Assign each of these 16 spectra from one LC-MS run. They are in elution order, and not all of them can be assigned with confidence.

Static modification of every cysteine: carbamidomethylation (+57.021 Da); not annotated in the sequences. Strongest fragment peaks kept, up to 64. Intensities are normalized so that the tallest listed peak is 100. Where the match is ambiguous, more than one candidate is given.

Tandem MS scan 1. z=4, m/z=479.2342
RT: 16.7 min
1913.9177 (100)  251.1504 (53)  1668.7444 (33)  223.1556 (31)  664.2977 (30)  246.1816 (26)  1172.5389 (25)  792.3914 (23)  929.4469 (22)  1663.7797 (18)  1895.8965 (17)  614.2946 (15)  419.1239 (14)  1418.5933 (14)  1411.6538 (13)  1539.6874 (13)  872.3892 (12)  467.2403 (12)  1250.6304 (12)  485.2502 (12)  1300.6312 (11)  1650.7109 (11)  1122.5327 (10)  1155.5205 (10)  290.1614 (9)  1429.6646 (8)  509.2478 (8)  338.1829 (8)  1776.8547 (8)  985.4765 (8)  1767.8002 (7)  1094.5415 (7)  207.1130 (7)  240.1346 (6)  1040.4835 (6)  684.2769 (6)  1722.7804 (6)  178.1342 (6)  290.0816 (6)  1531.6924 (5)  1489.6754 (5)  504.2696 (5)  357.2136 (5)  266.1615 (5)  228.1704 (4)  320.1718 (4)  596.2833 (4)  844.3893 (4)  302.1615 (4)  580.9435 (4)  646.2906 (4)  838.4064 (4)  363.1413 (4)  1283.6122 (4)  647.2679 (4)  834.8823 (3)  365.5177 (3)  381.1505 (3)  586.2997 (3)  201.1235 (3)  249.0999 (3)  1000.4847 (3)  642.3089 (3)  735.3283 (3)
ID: HLSFEKNEHKCEEVK
P(correct): 0.99
Error: -1.3 ppm | Order not shown by the fragments: N7-E8
Fragment matches:
LS internal	201.1235
a2+	223.1556
y2-H2O+	228.1704
y2+	246.1816
b2+	251.1504
HK internal	266.1615
CE internal	290.0816
b3-H2O+	320.1718
b3+	338.1829
y3-H2O+	357.2136
NEH-H2O internal	363.1413
NEH internal	381.1505
CEE internal	419.1239
b4-H2O+	467.2403
b4+	485.2502
y4+	504.2696
KNEH internal	509.2478
a5+	586.2997
b5-H2O+	596.2833
b5+	614.2946
y10-NH3++	642.3089
y5-H2O+	646.2906
y5-NH3+	647.2679
y5+	664.2977
y6+	792.3914
b13++	834.8823
y7+	929.4469
b8+	985.4765
y8-H2O+	1040.4835
a9+	1094.5415
b9+	1122.5327
y9-NH3+	1155.5205
y9+	1172.5389
b10+	1250.6304
y10-NH3+	1283.6122
y10+	1300.6312
y11-H2O+	1411.6538
y11+	1429.6646
b12+	1539.6874
y13+	1663.7797
b13+	1668.7444
b14+	1767.8002
y14+	1776.8547
p+	1913.9177

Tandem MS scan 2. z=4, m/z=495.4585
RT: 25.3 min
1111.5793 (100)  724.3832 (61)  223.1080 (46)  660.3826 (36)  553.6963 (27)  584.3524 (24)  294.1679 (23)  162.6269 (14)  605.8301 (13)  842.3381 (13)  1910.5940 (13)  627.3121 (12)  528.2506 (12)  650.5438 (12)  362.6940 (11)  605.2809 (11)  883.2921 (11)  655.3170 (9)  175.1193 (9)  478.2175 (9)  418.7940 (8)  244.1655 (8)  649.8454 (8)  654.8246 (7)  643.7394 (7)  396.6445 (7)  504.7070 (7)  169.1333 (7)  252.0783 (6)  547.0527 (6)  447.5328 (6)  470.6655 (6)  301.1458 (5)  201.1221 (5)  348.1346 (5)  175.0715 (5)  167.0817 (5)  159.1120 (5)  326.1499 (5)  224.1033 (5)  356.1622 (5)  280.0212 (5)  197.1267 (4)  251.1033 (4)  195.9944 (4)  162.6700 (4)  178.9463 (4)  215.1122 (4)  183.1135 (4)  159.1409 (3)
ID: RHS[+79.9663]DFCGPSMPVM[+15.9949]HPK
P(correct): 0.90
Error: -0.0 ppm | Protein: MAP/microtubule affinity-regulating kinase 3 (mark4a, A0A6P6K779) | Residues: 425-440 | Order not shown by the fragments: R1-H2, S3-C6, P8-M10, P11-H14, P15-K16
Fragment matches:
y2+	244.1655
b2+	294.1679
y6++	362.6940
b7++	470.6655
b4-H3PO4+	478.2175
b9-H2O++	553.6963
y6-CH4SO+	660.3826
y6+	724.3832
b7-H3PO4+	842.3381
b6+	883.2921

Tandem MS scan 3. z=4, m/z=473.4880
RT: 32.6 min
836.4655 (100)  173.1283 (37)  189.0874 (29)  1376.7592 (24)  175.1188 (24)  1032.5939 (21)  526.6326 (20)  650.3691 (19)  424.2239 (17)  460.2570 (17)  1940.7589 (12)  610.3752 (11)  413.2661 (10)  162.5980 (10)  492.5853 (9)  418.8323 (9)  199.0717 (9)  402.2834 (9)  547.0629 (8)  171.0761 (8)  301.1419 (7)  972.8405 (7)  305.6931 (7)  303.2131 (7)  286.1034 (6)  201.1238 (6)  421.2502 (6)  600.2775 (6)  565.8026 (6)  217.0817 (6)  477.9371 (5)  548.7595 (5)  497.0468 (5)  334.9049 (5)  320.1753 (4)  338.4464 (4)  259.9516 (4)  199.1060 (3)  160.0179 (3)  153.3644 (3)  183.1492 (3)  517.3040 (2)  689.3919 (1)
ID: DTSLDTKLT[+79.9663]PEAHVKR
P(correct): 0.98
Error: -1.0 ppm | Order not shown by the fragments: D1-T2, S3-T9, P10-E11, A12-H13
Fragment matches:
SL-CO internal	173.1283
y1+	175.1188
a2+	189.0874
b2-H2O+	199.0717
SL internal	201.1238
b2+	217.0817
b3-H2O+	286.1034
y2+	303.2131
y5++	305.6931
y3+	402.2834
y8-H3PO4++	460.2570
y5+	610.3752
y7+	836.4655
y9-H3PO4+	1032.5939
y12-H3PO4+	1376.7592

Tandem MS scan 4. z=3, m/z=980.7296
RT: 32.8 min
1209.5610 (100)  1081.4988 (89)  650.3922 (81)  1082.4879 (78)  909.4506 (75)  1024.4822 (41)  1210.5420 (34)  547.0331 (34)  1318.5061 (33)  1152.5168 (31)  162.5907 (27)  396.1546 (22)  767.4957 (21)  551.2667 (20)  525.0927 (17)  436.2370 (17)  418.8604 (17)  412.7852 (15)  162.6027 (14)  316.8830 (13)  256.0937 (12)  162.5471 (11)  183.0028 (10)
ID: STDES[+79.9663]KDAEGAEGTSADGAGDSGTLDSTTK
P(correct): 0.20
Alternative assignments: STDESKDAEGAEGTS[+79.9663]ADGAGDSGTLDSTTK (0.10); S[+79.9663]TDESKDAEGAEGTSADGAGDSGTLDSTTK (0.10); ST[+79.9663]DESKDAEGAEGTSADGAGDSGTLDSTTK (0.10)
Same sequence; the site is what is uncertain.
Fragment matches (top candidate):
y4+	436.2370
y5+	551.2667
y9+	909.4506
y10+	1024.4822
y11+	1081.4988
y12+	1152.5168
y13+	1209.5610

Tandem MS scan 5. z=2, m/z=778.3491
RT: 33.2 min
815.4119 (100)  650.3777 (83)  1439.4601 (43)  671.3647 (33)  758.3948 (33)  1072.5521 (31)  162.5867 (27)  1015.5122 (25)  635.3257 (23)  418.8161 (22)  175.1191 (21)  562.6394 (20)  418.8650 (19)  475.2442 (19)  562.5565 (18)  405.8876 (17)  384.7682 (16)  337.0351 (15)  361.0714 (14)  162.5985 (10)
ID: STS[+79.9663]QGSIGSPVYHR
P(correct): 0.75
Alternative assignments: S[+79.9663]TSQGSIGSPVYHR (0.15); ST[+79.9663]SQGSIGSPVYHR (0.10)
Same sequence; the site is what is uncertain.
Fragment matches (top candidate):
y1+	175.1191
y3+	475.2442
y12-H3PO4++	635.3257
y5+	671.3647
y6+	758.3948
y7+	815.4119
y10+	1072.5521

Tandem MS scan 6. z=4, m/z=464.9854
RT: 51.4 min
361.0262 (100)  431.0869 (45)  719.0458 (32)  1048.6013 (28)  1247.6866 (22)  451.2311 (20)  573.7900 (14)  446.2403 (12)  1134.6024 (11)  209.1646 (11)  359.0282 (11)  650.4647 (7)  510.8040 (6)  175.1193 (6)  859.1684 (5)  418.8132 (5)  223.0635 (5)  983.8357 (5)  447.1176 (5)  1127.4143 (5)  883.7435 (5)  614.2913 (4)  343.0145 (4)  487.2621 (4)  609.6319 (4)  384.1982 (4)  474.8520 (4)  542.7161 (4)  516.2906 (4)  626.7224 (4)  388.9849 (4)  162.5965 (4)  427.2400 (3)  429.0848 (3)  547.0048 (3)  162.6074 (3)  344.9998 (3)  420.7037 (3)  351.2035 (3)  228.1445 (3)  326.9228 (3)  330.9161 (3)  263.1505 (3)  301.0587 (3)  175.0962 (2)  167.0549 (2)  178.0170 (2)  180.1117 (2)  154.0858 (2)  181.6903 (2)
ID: RAS[+79.9663]SQIVRPAPYFER
P(correct): 0.50
Alternative assignments: RASS[+79.9663]QIVRPAPYFER (0.45)
Same sequence; the site is what is uncertain.
Fragment matches (top candidate):
y1+	175.1193
b2+	228.1445
b4-H3PO4+	384.1982
y3+	451.2311
b10++	573.7900
y4+	614.2913
b10-H3PO4+	1048.6013
y9+	1134.6024
y10+	1247.6866

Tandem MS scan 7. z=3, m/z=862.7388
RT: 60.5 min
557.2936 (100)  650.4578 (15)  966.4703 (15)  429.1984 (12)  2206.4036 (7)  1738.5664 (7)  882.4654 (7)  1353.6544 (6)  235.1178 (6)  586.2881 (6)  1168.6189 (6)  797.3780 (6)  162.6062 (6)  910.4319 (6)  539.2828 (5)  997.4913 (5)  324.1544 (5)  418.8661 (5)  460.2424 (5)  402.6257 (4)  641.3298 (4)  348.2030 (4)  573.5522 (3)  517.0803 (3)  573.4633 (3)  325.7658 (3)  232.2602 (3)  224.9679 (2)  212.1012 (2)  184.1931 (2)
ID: IPHPQSAPSHT[+79.9663]PNPYPLDPPESK
P(correct): 0.35
Alternative assignments: IPHPQSAPS[+79.9663]HTPNPYPLDPPESK (0.15); IPHPQS[+79.9663]APSHTPNPYPLDPPESK (0.10)
Same sequence; the site is what is uncertain.
Fragment matches (top candidate):
PN internal	212.1012
PH internal	235.1178
PPE internal	324.1544
b3+	348.2030
y4+	460.2424
y5-H2O+	539.2828
y5+	557.2936
PYPLD internal	586.2881
y8+	882.4654
b18-H3PO4++	966.4703
y12+	1353.6544

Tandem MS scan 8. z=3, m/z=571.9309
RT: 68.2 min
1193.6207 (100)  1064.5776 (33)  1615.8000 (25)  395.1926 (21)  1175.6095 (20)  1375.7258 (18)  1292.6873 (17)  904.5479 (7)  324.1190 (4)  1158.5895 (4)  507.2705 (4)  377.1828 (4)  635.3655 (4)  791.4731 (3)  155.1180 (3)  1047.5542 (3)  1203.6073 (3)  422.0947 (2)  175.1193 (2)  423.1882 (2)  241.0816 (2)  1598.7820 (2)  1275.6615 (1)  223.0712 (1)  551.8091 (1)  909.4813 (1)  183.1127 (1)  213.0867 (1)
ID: [-17.0265]-QET[+79.9663]VECLRKFNAR
P(correct): 0.99
Error: +0.2 ppm | Order not shown by the fragments: Q1-E2, F10-A12
Fragment matches:
y1+	175.1193
a2+	213.0867
b2-H2O+	223.0712
b2+	241.0816
b3-H3PO4+	324.1190
b3+	422.0947
b4-H3PO4+	423.1882
y4+	507.2705
y5+	635.3655
y6+	791.4731
y7+	904.5479
y8-NH3+	1047.5542
y8+	1064.5776
y9-H2O+	1175.6095
y9+	1193.6207
y10-NH3+	1275.6615
y10+	1292.6873
y11-H3PO4+	1375.7258

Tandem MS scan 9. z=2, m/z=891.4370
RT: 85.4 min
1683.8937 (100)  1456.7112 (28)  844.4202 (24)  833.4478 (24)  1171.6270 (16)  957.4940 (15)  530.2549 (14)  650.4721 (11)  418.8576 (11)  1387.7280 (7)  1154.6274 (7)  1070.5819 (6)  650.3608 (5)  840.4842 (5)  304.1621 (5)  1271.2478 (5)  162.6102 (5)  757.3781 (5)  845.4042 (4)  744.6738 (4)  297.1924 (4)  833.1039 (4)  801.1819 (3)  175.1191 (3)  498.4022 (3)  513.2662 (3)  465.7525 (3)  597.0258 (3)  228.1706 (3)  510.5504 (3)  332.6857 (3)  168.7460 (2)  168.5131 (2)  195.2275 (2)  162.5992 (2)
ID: KVS[+79.9663]TDTLISNLPEER
P(correct): 0.90
Alternative assignments: KVST[+79.9663]DTLISNLPEER (0.05)
Same sequence; the site is what is uncertain.
Error: -0.8 ppm | Order not shown by the fragments: K1-V2, T4-D5, N10-L11, P12-E13
Fragment matches (top candidate):
y1+	175.1191
b2+	228.1706
b3-H3PO4+	297.1924
y2+	304.1621
b5-H3PO4+	513.2662
y4+	530.2549
y6+	757.3781
b8-H3PO4+	840.4842
y7+	844.4202
y8+	957.4940
y9+	1070.5819
b11-H3PO4+	1154.6274
y10+	1171.6270
y12+	1387.7280
y13-H3PO4+	1456.7112

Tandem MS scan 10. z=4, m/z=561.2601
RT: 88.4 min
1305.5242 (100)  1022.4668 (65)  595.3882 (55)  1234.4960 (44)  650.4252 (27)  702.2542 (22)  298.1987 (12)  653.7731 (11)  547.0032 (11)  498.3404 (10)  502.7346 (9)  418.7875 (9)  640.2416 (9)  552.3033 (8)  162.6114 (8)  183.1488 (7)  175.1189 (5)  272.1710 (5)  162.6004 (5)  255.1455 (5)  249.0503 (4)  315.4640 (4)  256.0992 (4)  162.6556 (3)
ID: [-17.0265]-QHS[+79.9663]LDEHHGNNAMLPLLPR
P(correct): 0.90
Error: -1.7 ppm | Protein: Interleukin-1 receptor accessory protein-like 1-A isoform X1 (LOC113108110, A0A6P6PZU2) | Residues: 689-707 | Order not shown by the fragments: Q1-A12, M13-L14
Fragment matches:
y1+	175.1189
y2-NH3+	255.1455
y2+	272.1710
y5++	298.1987
y4+	498.3404
y5+	595.3882
b12++	702.2542
b11-H3PO4+	1234.4960
b12-H3PO4+	1305.5242

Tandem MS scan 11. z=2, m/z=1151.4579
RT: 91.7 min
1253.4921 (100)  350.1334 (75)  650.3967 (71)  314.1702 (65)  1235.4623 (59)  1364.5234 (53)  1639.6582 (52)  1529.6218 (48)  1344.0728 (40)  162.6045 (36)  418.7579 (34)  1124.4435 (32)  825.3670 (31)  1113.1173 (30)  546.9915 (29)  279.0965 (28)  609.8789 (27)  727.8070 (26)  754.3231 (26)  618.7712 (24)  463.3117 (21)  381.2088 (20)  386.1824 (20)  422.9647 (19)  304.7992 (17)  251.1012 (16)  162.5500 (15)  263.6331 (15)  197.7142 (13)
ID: VVDYAQFQES[+79.9663]DDADEEYAK
P(correct): 0.90
Error: +0.6 ppm | Protein: Nuclear ubiquitous casein and cyclin-dependent kinase substrate 1-like isoform X1 (LOC113069099, A0A6P6MN82) | Residues: 10-28 | Order not shown by the fragments: V1-D3, Y4-D12, D14-E16, Y17-K19
Fragment matches:
b3+	314.1702
DYA internal	350.1334
y3+	381.2088
y6+	754.3231
y7+	825.3670
y10-H3PO4+	1124.4435
y11-H3PO4+	1253.4921

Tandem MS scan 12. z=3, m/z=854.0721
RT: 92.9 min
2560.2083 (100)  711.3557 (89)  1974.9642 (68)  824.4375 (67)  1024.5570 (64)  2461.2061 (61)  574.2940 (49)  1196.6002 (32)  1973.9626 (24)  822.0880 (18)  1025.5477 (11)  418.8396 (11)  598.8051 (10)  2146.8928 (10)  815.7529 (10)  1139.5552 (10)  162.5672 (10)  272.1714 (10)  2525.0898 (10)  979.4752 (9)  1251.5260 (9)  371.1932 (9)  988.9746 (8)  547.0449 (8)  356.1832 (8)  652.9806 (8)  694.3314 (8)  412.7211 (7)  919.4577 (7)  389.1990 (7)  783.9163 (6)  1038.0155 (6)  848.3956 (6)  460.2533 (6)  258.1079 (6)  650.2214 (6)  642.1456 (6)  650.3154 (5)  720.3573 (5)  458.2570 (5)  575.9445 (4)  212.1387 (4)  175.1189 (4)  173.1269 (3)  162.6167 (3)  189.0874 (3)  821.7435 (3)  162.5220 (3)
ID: TSSLVHS[+79.9663]DSSLGLGDSLLHNSTPR
P(correct): 0.70
Alternative assignments: TSSLVHSDS[+79.9663]SLGLGDSLLHNSTPR (0.25)
Same sequence; the site is what is uncertain.
Protein: Echinoderm microtubule-associated protein-like 4 (LOC113057239, A0A6P6L6V1) | Residues: 911-934
Fragment matches (top candidate):
y1+	175.1189
b2+	189.0874
b3-H2O+	258.1079
y2+	272.1714
y6++	356.1832
b4-H2O+	371.1932
b4+	389.1990
y7++	412.7211
y4+	460.2533
y5+	574.2940
y11++	598.8051
y6-NH3+	694.3314
y6+	711.3557
y15++	783.9163
y7+	824.4375
p-NH3+++	848.3956
y18-H3PO4++	919.4577
y9+	1024.5570
y11+	1196.6002
b12+	1251.5260
y19-H3PO4+	1974.9642
p+	2560.2083

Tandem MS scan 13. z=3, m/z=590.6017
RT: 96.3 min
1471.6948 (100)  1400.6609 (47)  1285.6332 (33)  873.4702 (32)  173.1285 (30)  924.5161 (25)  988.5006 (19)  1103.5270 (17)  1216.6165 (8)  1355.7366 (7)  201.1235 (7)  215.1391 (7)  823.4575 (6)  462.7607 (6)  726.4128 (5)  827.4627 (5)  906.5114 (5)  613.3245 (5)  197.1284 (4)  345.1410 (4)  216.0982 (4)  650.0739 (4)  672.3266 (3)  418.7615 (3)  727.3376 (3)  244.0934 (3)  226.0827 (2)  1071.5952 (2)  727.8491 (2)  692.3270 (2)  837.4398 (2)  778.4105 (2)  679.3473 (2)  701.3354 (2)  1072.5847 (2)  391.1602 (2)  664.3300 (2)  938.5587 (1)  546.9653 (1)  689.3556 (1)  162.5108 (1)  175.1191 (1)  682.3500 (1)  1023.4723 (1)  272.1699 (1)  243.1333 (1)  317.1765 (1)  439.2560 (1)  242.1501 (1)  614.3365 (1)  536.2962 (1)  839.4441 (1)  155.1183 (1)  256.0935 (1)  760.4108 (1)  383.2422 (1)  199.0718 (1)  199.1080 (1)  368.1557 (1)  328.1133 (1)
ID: SLADS[+79.9663]IDDALTCRPR
P(correct): 0.98
Error: +1.0 ppm | Order not shown by the fragments: S1-L2, A3-S5, A9-L10, T11-R13
Fragment matches:
a2+	173.1285
y1+	175.1191
LT-H2O internal	197.1284
b2+	201.1235
LT internal	215.1391
y2+	272.1699
y5-NH3+	672.3266
y5+	689.3556
y7+	873.4702
y8+	988.5006
y9+	1103.5270
y10+	1216.6165
y11-H3PO4+	1285.6332
b13-H3PO4+	1400.6609
y13-H3PO4+	1471.6948

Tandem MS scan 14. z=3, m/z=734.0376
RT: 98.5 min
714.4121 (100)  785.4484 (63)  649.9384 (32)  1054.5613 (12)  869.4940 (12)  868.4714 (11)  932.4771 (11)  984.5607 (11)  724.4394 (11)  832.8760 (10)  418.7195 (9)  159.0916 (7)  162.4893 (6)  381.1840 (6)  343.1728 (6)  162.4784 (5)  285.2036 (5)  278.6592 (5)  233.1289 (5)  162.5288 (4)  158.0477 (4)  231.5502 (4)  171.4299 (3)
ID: RKSLVGT[+79.9663]PYWM[+15.9949]APELISR
P(correct): 0.60
Alternative assignments: RKS[+79.9663]LVGTPYWM[+15.9949]APELISR (0.30)
Same sequence; the site is what is uncertain.
Fragment matches (top candidate):
imm. W	159.0916
b2+	285.2036
y6+	714.4121
b7-H3PO4+	724.4394
y7+	785.4484
y8+	932.4771
b9-H3PO4+	984.5607
y9-CH4SO+	1054.5613

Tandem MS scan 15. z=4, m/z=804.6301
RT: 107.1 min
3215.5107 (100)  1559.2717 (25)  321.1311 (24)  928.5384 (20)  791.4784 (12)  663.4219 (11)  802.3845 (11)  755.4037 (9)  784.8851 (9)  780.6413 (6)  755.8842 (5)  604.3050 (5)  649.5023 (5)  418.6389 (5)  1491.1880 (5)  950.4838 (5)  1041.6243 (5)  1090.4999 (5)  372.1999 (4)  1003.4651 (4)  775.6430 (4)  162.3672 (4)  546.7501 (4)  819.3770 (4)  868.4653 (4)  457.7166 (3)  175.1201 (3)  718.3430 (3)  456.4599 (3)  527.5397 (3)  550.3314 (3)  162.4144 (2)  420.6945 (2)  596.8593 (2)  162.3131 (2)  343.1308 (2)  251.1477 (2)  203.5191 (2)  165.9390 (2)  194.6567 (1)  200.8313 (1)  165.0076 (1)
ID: RTNPFGESGGSKSEES[+79.9663]EDSILHQLYIVR
P(correct): 0.30
Alternative assignments: RTNPFGESGGSKS[+79.9663]EESEDSILHQLYIVR (0.30); RTNPFGESGGSKSEESEDS[+79.9663]ILHQLYIVR (0.25)
Same sequence; the site is what is uncertain.
Fragment matches (top candidate):
y1+	175.1201
b3+	372.1999
y4+	550.3314
y5+	663.4219
y6+	791.4784
b7+	802.3845
y7+	928.5384
y16-H3PO4++	950.4838
b10+	1003.4651
y8+	1041.6243
b11+	1090.4999
p+	3215.5107

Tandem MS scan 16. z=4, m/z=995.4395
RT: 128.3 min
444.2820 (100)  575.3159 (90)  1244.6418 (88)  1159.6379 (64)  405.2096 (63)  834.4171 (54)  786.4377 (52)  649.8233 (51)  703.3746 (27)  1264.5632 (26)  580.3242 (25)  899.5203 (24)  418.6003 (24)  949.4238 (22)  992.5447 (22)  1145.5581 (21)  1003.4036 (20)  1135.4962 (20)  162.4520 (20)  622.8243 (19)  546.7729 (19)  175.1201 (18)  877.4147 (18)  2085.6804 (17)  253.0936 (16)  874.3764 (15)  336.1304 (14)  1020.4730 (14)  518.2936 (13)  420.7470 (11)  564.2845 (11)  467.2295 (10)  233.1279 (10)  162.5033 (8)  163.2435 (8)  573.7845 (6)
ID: DHTLPYPAHLVPPPPAS[+79.9663]DDDELEGAEDADMQGLTER
P(correct): 0.90
Error: -0.3 ppm | Protein: Serine/threonine-protein kinase (prkd2, A0A6P6R101) | Residues: 892-927 | Order not shown by the fragments: D1-H2, T3-L4, Y6-L10, P12-A25, T34-E35
Fragment matches:
y1+	175.1201
b2+	253.0936
b3-H2O+	336.1304
y3+	405.2096
b4+	467.2295
y4+	518.2936
b5+	564.2845
y5+	575.3159
b11++	622.8243
y6+	703.3746
y7+	834.4171
b8-H2O+	877.4147
y8+	949.4238
y9+	1020.4730
y10+	1135.4962
b10+	1145.5581
b11+	1244.6418
y11+	1264.5632

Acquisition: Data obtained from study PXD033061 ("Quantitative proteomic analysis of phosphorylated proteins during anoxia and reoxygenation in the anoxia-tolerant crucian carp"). The specimen is from Carassius carassius. The study asks how protein phosphorylation in the brain and liver of the anoxia-tolerant crucian carp changes during anoxia and reoxygenation. Fish were kept 5 days in normoxia, 5 days in anoxia, or 5 days in anoxia followed by 1 day of reoxygenation, and phosphopeptides were quantified label-free. This deposit holds only brain runs. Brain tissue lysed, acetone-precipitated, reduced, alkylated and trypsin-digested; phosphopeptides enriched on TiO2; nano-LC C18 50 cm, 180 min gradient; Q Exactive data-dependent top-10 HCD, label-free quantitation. Experimental condition: material: brain; extract: phosphopeptides (TiO2 enrichment). Digestion was done with trypsin. Instrument of acquisition: Q Exactive.